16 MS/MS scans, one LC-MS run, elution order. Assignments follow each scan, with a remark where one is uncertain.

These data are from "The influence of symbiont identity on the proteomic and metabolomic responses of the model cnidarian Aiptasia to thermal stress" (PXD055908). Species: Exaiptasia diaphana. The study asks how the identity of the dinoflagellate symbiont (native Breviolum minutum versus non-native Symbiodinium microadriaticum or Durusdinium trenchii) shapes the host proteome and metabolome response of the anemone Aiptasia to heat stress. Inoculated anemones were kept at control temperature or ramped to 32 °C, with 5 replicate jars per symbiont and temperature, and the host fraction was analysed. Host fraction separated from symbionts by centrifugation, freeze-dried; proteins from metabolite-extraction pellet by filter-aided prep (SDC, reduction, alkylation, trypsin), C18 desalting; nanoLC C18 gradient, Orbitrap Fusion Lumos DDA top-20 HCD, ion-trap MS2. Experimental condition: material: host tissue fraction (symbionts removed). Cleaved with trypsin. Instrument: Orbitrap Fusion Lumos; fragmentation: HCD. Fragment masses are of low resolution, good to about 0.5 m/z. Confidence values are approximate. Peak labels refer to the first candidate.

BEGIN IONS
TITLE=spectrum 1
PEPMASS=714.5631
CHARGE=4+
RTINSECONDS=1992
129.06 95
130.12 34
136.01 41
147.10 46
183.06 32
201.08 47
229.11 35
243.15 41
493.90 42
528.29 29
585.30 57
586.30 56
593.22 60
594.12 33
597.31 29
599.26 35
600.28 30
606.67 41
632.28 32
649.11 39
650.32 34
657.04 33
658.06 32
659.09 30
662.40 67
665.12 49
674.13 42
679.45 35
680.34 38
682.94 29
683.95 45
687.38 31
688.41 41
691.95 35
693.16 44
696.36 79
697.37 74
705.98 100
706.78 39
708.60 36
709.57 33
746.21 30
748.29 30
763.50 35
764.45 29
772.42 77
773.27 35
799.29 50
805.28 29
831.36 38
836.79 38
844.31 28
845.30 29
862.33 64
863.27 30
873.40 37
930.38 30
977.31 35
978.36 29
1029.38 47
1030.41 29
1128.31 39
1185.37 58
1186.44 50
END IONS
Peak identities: none made
Match: none found

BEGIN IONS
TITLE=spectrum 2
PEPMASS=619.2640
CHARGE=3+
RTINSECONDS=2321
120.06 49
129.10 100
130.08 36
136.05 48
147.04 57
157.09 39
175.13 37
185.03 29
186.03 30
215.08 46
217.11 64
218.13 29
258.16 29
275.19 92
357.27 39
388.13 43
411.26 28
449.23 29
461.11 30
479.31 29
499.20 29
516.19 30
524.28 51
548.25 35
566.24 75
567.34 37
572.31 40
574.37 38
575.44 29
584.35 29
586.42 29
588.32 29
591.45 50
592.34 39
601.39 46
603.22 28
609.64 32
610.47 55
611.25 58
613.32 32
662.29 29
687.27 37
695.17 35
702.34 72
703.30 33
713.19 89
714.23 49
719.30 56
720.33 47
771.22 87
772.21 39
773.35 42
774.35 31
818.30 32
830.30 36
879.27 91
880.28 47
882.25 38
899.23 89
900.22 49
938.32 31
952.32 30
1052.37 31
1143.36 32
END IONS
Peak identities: 120.06 (immonium F); 136.05 (immonium Y); 157.09 (y1-H2O); 175.13 (y1); 357.27 (b6++); 449.23 (b4-H2O); 479.31 (b8++); 524.28 (y3); 566.24 (b5); 567.34 (b5 isotope); 572.31 (y8++); 611.25 (y4); 613.32 (prec-H2O+++); 695.17 (y10++); 713.19 (b6); 714.23 (b6 isotope); 771.22 (y5); 772.21 (y5 isotope); 899.23 (y6); 900.22 (y6 isotope); 1143.36 (y8)
Match: EHEAVM[Oxidation]PFQC[Carbamidomethyl]SYE[Carbamidomethyl]R - 0.70

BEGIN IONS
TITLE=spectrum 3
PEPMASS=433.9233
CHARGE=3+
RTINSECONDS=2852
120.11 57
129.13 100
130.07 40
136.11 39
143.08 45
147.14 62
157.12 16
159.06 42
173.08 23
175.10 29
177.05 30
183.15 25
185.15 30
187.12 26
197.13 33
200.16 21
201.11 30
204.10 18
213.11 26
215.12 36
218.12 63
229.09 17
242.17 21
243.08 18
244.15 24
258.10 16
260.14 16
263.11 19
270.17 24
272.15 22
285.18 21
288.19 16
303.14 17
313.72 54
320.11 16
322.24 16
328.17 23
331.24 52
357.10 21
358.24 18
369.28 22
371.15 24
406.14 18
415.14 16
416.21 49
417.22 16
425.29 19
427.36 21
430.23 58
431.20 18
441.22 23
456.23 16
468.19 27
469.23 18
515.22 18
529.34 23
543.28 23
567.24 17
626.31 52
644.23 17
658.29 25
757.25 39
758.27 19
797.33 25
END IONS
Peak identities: 129.13 (y1-H2O); 147.14 (y1); 200.16 (y2-H2O); 218.12 (y2); 242.17 (b2); 272.15 (y5++); 331.24 (y3); 357.10 (b3); 430.23 (y4); 431.20 (y4 isotope); 456.23 (b4); 543.28 (y5); 757.25 (b6); 758.27 (b6 isotope)
Match: LKDVED[Carbamidomethyl]IVIAK - 0.40 or LKDVE[Carbamidomethyl]DIVIAK - 0.30
Too few site-determining ions to place the modification firmly.

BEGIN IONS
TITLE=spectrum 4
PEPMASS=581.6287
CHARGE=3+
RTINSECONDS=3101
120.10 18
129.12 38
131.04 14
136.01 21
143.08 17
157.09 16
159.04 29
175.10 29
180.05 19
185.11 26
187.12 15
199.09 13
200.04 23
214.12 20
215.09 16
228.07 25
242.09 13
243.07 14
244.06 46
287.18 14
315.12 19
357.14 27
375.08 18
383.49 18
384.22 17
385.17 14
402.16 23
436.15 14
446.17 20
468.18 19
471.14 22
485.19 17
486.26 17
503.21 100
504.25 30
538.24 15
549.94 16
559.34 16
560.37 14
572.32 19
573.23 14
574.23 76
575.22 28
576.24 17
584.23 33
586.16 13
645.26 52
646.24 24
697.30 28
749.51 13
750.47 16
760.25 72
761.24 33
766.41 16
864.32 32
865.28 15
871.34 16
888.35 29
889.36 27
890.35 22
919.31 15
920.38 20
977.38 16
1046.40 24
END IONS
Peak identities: 129.12 (a1); 157.09 (b1 or y1-H2O); 175.10 (y1); 357.14 (y3-H2O); 375.08 (y3); 446.17 (y4); 471.14 (b4); 485.19 (y5-H2O); 503.21 (y5); 504.25 (y5 isotope); 549.94 (b10++); 574.23 (y6); 575.22 (y6 isotope); 584.23 (b5); 645.26 (y7); 646.24 (y7 isotope); 697.30 (b6); 760.25 (y8); 761.24 (y8 isotope); 871.34 (y9-NH3); 888.35 (y9); 1046.40 (y11)
Match: [Carbamidomethyl]-VQADLLSAQDAAGAAER - 0.55 or VQAD[Carbamidomethyl]LLSAQDAAGAAER - 0.20
Too few site-determining ions to place the modification firmly.

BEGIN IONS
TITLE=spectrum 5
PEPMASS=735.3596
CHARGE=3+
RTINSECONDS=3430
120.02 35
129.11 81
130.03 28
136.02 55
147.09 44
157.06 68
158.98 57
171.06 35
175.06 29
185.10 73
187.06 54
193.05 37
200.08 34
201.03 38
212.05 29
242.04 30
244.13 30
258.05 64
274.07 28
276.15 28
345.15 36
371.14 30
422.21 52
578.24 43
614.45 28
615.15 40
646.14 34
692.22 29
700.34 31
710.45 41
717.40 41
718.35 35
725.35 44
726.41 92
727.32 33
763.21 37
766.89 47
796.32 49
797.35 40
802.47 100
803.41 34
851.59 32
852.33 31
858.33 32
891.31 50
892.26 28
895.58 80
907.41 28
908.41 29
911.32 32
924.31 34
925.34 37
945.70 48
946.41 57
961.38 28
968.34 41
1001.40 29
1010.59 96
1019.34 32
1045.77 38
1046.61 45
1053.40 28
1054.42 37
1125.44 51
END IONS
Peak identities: 157.06 (a2 or y1-H2O); 175.06 (y1); 185.10 (b2); 692.22 (y5); 710.45 (y12++); 763.21 (y6); 766.89 (y13++); 802.47 (y14++); 852.33 (y15++); 891.31 (y7); 892.26 (y7 isotope); 895.58 (y16++); 907.41 (b17++); 946.41 (y17++); 1001.40 (y8-H2O or y18-H2O++); 1010.59 (y18++); 1019.34 (y8)
Match: LAETSVALAEAEKQADE[Carbamidomethyl]SER - 0.25 or LAETSVALAEAEKQAD[Carbamidomethyl]ESER - 0.25 or LAETSVALAEAEKQADESE[Carbamidomethyl]R - 0.20
Too few site-determining ions to place the modification firmly.

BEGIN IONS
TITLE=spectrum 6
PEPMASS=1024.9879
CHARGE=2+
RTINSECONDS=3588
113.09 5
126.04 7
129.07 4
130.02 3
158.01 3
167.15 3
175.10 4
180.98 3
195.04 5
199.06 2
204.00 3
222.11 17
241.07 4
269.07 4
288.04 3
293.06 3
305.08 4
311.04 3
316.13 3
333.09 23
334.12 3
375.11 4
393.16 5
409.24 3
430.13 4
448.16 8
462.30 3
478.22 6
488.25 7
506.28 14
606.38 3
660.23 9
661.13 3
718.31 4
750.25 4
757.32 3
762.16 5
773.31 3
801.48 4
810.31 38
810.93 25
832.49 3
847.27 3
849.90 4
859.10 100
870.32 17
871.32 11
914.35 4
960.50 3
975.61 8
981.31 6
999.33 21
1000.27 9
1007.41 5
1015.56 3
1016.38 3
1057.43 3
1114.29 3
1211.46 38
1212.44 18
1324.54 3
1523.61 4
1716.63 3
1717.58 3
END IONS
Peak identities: 158.01 (y1-NH3); 175.10 (y1); 305.08 (a2); 333.09 (y3 or b2); 448.16 (y4); 660.23 (y6); 661.13 (y6 isotope); 773.31 (y7); 810.31 (y15++ or a7); 859.10 (y16++); 870.32 (y8); 871.32 (y8 isotope); 981.31 (y9-H2O); 999.33 (y9); 1000.27 (y9 isotope); 1114.29 (y10); 1211.46 (y11); 1212.44 (y11 isotope); 1324.54 (y12)
Match: [Carbamidomethyl]-M[Oxidation]QPPPTLPDEPLPDDASR - 0.75

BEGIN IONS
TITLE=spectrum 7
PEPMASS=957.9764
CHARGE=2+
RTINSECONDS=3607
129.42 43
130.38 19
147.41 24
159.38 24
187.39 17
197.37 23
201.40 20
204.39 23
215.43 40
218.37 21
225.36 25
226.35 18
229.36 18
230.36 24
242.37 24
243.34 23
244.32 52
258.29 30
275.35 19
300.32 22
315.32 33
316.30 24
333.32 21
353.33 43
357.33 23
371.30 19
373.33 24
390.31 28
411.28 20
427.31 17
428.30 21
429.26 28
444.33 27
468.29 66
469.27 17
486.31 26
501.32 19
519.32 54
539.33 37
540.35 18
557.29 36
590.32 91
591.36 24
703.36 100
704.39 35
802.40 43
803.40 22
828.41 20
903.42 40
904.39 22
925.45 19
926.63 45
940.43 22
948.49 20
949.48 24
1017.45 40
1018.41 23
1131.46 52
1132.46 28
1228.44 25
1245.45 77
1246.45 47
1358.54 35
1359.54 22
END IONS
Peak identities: 333.32 (y3); 371.30 (b3); 468.29 (b4-H2O); 486.31 (b4); 519.32 (y4); 539.33 (b5-H2O); 540.35 (b5-H2O isotope); 557.29 (b5); 590.32 (y5); 591.36 (y5 isotope); 703.36 (y6); 704.39 (y6 isotope); 802.40 (y7); 803.40 (y7 isotope); 903.42 (y8); 904.39 (y8 isotope); 1017.45 (y9); 1018.41 (y9 isotope); 1131.46 (y10); 1132.46 (y10 isotope); 1228.44 (y11-NH3); 1245.45 (y11); 1246.45 (y11 isotope); 1358.54 (y12); 1359.54 (y12 isotope)
Match: ELQDALNNNTVLAE[Carbamidomethyl]DAK - 0.45 or ELQDALNNNTVLAED[Carbamidomethyl]AK - 0.25
Too few site-determining ions to place the modification firmly.

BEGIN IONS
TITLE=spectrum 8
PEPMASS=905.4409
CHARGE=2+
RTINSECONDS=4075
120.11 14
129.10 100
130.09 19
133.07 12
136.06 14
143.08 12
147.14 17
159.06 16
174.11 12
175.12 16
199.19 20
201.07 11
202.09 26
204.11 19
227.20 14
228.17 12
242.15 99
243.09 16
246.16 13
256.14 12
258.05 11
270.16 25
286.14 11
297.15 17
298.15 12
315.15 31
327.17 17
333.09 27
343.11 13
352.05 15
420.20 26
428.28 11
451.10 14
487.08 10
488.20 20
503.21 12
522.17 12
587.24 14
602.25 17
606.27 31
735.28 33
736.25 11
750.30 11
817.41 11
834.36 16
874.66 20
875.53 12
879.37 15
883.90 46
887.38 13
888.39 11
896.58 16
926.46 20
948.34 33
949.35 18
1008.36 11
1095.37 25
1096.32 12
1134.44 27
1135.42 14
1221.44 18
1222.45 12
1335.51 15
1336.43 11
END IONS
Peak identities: 129.10 (a1); 136.06 (immonium Y); 147.14 (y1); 204.11 (y2); 242.15 (a2); 270.16 (b2); 286.14 (y3-NH3); 327.17 (b3); 487.08 (b4); 488.20 (y5); 587.24 (y6); 602.25 (b5); 750.30 (y7); 879.37 (y8); 896.58 (prec-H2O++); 1095.37 (y10); 1096.32 (y10 isotope)
Match: [Carbamidomethyl]-VIGC[Carbamidomethyl]DITDEYVNAVGK - 0.75

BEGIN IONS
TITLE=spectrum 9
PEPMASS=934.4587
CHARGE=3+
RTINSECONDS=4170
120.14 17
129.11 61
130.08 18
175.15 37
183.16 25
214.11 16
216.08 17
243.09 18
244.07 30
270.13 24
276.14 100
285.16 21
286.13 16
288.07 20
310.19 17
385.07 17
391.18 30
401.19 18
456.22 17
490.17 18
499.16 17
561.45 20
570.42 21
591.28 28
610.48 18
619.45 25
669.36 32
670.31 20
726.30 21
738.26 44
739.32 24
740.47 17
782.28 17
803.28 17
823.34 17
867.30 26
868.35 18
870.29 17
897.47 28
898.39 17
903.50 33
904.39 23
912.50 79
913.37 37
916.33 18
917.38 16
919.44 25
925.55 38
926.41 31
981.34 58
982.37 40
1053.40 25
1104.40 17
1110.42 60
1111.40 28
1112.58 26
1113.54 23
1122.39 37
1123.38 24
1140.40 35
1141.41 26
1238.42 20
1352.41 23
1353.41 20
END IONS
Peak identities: 120.14 (immonium F); 129.11 (a1); 175.15 (y1); 276.14 (y2); 285.16 (b2); 391.18 (y3); 490.17 (y4); 499.16 (b4); 591.28 (y5); 619.45 (b12++); 669.36 (b6); 726.30 (b7 or y12++); 738.26 (y6); 739.32 (y6 isotope); 782.28 (b15++); 823.34 (b8); 867.30 (y7); 868.35 (y7 isotope); 981.34 (y8); 982.37 (y8 isotope); 1053.40 (b10); 1110.42 (y9); 1111.40 (y9 isotope); 1122.39 (b11-H2O); 1123.38 (b11-H2O isotope); 1140.40 (b11); 1141.41 (b11 isotope); 1238.42 (y10); 1352.41 (y11); 1353.41 (y11 isotope)
Match: [Carbamidomethyl]-VKVDGLGPDDSPIVNQENEFTVDTR - 0.45 or VKVD[Carbamidomethyl]GLGPDDSPIVNQENEFTVDTR - 0.10 or VK[Carbamidomethyl]VDGLGPDDSPIVNQENEFTVDTR - 0.10
Too few site-determining ions to place the modification firmly.

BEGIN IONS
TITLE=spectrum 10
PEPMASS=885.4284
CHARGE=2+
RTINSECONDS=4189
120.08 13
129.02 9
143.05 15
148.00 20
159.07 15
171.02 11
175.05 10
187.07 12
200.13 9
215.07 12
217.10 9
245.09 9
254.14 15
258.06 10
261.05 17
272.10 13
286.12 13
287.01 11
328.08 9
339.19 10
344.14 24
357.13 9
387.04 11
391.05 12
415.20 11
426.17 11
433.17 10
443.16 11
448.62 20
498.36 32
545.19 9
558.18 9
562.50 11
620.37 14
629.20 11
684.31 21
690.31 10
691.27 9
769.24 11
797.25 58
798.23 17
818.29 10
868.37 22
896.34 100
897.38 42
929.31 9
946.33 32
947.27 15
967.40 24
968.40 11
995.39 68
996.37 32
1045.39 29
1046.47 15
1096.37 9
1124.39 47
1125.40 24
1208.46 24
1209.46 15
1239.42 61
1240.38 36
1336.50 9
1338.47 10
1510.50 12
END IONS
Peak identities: 175.05 (y1); 217.10 (b2-H2O); 286.12 (y2-H2O); 391.05 (y3); 545.19 (b5-NH3); 690.31 (y5); 818.29 (y6); 929.31 (y7-NH3); 946.33 (y7); 947.27 (y7 isotope); 1045.39 (y8); 1046.47 (y8 isotope); 1208.46 (y9); 1209.46 (y9 isotope); 1336.50 (y10)
Match: FSAQQYVQQLE[Carbamidomethyl]SER - 0.25 or FSAQQYVQQLESE[Carbamidomethyl]R - 0.10
Too few site-determining ions to place the modification firmly.

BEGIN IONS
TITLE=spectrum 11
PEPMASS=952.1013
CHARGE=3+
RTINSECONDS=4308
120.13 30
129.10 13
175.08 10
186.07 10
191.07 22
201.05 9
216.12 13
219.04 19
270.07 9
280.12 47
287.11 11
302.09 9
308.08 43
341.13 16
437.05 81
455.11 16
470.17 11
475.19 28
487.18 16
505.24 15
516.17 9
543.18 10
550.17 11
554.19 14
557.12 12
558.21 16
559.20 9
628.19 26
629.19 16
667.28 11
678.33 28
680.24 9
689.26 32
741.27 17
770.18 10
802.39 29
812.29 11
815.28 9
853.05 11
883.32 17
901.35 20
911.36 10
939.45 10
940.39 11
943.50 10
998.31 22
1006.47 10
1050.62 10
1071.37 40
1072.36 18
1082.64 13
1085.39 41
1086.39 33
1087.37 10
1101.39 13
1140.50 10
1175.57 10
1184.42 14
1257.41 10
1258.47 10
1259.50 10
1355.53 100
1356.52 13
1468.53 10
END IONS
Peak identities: 120.13 (immonium F); 191.07 (a2); 201.05 (b2-H2O); 219.04 (b2); 302.09 (b3-H2O); 341.13 (y2); 470.17 (y3); 487.18 (b5-H2O); 505.24 (b5); 543.18 (y10++); 557.12 (y4); 558.21 (b6-H2O); 628.19 (y5); 741.27 (y6); 812.29 (y7); 883.32 (y8); 940.39 (y17++); 998.31 (y9); 1082.64 (y20++); 1085.39 (y10); 1086.39 (y10 isotope); 1140.50 (b23-H2O++ or y21++); 1175.57 (y22++); 1184.42 (y11); 1257.41 (b25++)
Match: AFTNAADGIDDVEFGM[Oxidation]VSDAAIASEH[Carbamidomethyl]K - 0.75

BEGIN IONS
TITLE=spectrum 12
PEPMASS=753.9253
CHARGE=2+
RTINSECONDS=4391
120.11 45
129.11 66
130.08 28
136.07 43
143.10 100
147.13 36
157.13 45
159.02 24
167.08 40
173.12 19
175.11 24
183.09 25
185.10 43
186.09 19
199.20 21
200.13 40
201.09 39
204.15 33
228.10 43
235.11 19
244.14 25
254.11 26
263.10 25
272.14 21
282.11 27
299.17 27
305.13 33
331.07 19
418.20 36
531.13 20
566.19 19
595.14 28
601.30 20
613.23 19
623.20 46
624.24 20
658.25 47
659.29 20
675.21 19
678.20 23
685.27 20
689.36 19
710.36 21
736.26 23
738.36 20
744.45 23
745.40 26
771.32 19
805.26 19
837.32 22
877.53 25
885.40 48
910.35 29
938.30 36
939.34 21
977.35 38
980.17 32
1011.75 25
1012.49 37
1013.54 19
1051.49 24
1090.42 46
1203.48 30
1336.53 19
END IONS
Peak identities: 129.11 (y1-H2O); 136.07 (immonium Y); 147.13 (y1); 157.13 (a2); 167.08 (b2-H2O); 185.10 (b2); 738.36 (y5); 837.32 (y6); 938.30 (y7); 939.34 (y7 isotope); 1051.49 (y8)
Match: AILGTLTVEE[Carbamidomethyl]IYK - 0.40 or AILGTLTVE[Carbamidomethyl]EIYK - 0.30
Too few site-determining ions to place the modification firmly.

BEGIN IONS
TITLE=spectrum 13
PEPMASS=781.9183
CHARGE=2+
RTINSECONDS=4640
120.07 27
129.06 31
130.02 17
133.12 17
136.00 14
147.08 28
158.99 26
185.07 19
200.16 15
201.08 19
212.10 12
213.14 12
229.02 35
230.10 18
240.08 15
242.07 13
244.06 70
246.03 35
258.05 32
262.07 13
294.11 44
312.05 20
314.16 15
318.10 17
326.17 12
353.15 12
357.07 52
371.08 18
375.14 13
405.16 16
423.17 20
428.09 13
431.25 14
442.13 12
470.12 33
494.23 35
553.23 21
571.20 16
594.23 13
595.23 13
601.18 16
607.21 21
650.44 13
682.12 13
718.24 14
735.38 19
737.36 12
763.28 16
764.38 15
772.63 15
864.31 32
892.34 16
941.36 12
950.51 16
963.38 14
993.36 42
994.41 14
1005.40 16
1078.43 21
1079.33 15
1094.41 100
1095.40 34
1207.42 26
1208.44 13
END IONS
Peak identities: 129.06 (y1-H2O); 136.00 (immonium Y); 147.08 (y1); 240.08 (b2-H2O); 258.05 (b2); 318.10 (y3); 353.15 (b3-H2O); 371.08 (b3); 431.25 (y4); 571.20 (a5); 594.23 (y5); 772.63 (prec-H2O++); 950.51 (b9-H2O); 963.38 (y9); 1078.43 (y10); 1079.33 (y10 isotope)
Match: QEIIDGLQAYINGK isolated at M+1 - 0.90
Monoisotopic mass: 1560.8148 Da
Bonds covered: 8 of 13
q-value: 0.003

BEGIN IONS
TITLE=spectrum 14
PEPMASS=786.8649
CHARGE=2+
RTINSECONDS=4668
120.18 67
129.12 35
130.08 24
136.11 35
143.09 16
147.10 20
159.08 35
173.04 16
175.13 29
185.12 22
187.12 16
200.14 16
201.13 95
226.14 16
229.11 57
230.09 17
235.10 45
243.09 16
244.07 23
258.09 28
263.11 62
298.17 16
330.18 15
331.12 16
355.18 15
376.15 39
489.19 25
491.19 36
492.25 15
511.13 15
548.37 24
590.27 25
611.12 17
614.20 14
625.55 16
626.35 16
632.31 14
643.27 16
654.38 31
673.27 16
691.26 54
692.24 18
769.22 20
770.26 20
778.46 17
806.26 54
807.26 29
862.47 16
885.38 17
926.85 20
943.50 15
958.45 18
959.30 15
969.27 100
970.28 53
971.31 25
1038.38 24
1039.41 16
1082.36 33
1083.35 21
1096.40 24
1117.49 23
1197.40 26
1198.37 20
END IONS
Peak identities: 120.18 (immonium F); 136.11 (immonium Y); 175.13 (y1); 201.13 (a2); 229.11 (b2); 376.15 (b3); 489.19 (y4); 491.19 (b4); 492.25 (b4 isotope); 590.27 (y5); 673.27 (y6-H2O or y11++); 691.26 (y6); 692.24 (y6 isotope); 806.26 (y7); 807.26 (y7 isotope); 969.27 (y8); 970.28 (y8 isotope); 1082.36 (y9); 1083.35 (y9 isotope); 1197.40 (y10); 1198.37 (y10 isotope)
Match: DIFDLYDTTGAE[Carbamidomethyl]R - 0.70

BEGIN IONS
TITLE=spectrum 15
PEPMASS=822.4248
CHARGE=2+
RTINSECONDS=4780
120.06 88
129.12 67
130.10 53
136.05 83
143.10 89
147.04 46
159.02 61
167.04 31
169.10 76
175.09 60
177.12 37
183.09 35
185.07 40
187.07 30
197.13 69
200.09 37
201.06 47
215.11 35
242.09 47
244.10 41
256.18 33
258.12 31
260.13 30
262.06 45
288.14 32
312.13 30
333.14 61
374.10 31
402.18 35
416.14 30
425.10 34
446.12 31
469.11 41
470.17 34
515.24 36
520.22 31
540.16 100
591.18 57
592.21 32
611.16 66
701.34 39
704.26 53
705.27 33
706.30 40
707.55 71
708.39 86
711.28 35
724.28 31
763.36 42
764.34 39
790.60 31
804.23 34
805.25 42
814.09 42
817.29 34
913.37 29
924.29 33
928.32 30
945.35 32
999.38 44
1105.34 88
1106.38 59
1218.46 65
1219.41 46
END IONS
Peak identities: 147.04 (y1); 201.06 (a2); 262.06 (y2); 425.10 (b4); 520.22 (y4 or b5-H2O); 591.18 (y5); 704.26 (y6); 817.29 (y7); 928.32 (y8-NH3); 945.35 (y8); 1105.34 (y9); 1106.38 (y9 isotope); 1218.46 (y10); 1219.41 (y10 isotope)
Match: LDPVIC[Carbamidomethyl]QIIAEEDK isolated at M+1 - 0.99
Monoisotopic mass: 1641.8284 Da
Bonds covered: 8 of 13
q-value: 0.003

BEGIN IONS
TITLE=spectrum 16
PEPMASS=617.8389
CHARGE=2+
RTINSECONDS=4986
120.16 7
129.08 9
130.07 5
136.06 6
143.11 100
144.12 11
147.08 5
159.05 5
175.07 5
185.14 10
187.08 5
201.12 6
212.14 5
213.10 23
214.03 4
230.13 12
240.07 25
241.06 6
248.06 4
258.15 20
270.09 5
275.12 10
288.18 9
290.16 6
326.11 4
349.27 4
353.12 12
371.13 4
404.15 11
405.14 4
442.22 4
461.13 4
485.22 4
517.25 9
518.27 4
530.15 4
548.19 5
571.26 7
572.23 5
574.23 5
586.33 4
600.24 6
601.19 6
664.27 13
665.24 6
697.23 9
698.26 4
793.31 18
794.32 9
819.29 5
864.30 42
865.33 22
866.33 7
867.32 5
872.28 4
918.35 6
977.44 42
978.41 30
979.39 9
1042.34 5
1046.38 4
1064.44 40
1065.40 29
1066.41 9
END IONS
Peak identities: 129.08 (y1-H2O); 143.11 (a1); 147.08 (y1); 201.12 (y2-NH3); 230.13 (a2); 240.07 (b2-H2O); 258.15 (b2); 275.12 (y3); 353.12 (b3-H2O); 371.13 (b3); 404.15 (y4); 405.14 (y4 isotope); 442.22 (b4); 517.25 (y5); 571.26 (b5); 664.27 (y6); 665.24 (y6 isotope); 793.31 (y7); 794.32 (y7 isotope); 864.30 (y8); 865.33 (y8 isotope); 977.44 (y9); 978.41 (y9 isotope); 1046.38 (y10-H2O); 1064.44 (y10); 1065.40 (y10 isotope)
Match: [Carbamidomethyl]-LSLAEFIEGAK - 0.80